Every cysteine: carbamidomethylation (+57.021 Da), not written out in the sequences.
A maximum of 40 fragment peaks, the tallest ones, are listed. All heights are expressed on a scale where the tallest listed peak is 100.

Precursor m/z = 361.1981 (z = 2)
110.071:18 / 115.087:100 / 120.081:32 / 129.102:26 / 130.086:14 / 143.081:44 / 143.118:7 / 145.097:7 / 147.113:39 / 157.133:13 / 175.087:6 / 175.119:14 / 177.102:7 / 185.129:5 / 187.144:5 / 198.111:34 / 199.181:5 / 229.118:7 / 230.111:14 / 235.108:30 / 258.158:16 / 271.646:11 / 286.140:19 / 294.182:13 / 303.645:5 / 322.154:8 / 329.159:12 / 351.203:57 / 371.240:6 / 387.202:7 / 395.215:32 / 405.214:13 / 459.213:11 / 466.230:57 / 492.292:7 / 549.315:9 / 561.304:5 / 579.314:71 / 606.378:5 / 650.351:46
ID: AALDGFK
Probability: 0.99
PTMs: none
Chemical formula: C33H52N8O10
Theoretical neutral mass: 720.3806 Da
Precursor error: +1.4 ppm
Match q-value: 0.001
Protein match: Threonine synthase (GQ588_06535, A0A857DGA2)
Protein's organism: Dehalobacter restrictus
Ion assignments:
mz,ion
115.087,a2
120.081,imm(F)
129.102,y1-H2O
130.086,y1-NH3
143.081,b2
147.113,y1
157.133,internal-AL-CO
185.129,internal-AL
229.118,internal-LD
286.140,internal-LDG
294.182,y2
351.203,y3
466.230,y4
561.304,y5-H2O
579.314,y5
650.351,y6

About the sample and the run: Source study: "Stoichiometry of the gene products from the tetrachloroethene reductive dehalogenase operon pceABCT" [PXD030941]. The sample material stems from Dehalobacter restrictus. Peptides were generated by digestion with trypsin. Fragmentation: HCD; instrument: Orbitrap Exploris 480.